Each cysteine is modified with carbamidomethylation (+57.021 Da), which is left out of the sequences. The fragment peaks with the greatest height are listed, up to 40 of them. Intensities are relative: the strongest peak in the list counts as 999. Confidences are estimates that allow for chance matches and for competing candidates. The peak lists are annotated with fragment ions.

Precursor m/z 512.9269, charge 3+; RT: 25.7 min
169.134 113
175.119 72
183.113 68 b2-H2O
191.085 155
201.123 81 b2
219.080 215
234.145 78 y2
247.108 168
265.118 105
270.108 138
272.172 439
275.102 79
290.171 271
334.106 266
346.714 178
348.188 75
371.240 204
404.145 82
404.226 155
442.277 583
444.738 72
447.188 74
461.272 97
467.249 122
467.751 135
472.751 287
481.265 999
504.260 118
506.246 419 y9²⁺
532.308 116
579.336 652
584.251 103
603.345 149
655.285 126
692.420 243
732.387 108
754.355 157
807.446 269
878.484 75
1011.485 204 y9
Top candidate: LSEPVPQTNAHESK
Reliability: toss-up, 60%
Precursor neutral mass: 1535.759 Da
Likely co-fragmented peptide: M[+15.9949]ADLHAVPR, charge 2, m/z 513.26; its peaks: y1 175.119, b2 219.080, y2 272.172, b3 334.106, y3 371.240, y4 442.277, b4 447.188, y5 579.336, b5 584.251, b6 655.285, y6 692.420, b7 754.355, y7 807.446, y8 878.484

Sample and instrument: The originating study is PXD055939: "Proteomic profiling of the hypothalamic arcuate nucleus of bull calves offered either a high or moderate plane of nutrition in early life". The sample originates from Bos taurus. Experimental condition: material: hypothalamic arcuate nucleus. Peptides were generated by digestion with trypsin. For these measurements the instrument was Q Exactive HF and fragmentation was done by HCD.